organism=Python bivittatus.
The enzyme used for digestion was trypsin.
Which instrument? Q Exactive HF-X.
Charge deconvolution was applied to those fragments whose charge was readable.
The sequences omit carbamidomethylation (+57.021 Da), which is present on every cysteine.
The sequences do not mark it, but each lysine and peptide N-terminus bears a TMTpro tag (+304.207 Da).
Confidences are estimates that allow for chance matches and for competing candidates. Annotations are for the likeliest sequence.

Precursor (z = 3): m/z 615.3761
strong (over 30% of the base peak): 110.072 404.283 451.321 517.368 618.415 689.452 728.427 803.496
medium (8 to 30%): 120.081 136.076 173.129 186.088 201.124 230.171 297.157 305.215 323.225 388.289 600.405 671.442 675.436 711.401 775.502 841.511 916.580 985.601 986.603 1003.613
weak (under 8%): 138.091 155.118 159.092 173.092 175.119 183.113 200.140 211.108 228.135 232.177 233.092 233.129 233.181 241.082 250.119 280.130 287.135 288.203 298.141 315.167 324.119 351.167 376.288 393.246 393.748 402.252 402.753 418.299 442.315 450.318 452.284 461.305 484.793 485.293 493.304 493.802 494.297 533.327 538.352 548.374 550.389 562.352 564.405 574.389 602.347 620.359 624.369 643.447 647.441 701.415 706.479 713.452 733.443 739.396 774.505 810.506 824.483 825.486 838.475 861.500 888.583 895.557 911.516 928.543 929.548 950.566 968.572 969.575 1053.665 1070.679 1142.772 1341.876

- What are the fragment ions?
  m/z 803.496: b5
m/z 451.321: y1
m/z 689.452: b4
m/z 728.427: y3
m/z 618.415: b3
m/z 517.368: b2
m/z 404.283: b1
m/z 600.405: b3-H2O
m/z 305.215: cleaved tag
m/z 916.580: b6
m/z 711.401: y3-NH3
m/z 671.442: b4-H2O
m/z 136.076: imm(Y)
m/z 985.601: b7-H2O
m/z 841.511: y4
m/z 173.129: internal LS-CO
m/z 1003.613: b7
m/z 297.157: internal NLS-H2O
m/z 186.088: internal AN
m/z 775.502: a5
m/z 201.124: internal LS
m/z 376.288: a1
m/z 228.135: internal NL
m/z 287.135: internal TAN
m/z 183.113: internal LS-H2O
m/z 911.516: y5-NH3
m/z 315.167: internal NLS
m/z 200.140: internal NL-CO
m/z 928.543: y5
m/z 888.583: a6
m/z 173.092: internal TA
m/z 824.483: y4-NH3

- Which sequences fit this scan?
  VLTANLSINYK
How sure: near certain, 99%
Runners-up: nothing close

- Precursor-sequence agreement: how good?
  The deviation from the calculated m/z of 615.3761 is 0.0 ppm.

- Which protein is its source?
  Acyl-coenzyme A thioesterase THEM4 (THEM4, A0A9F2N6E3), residues 172 to 182.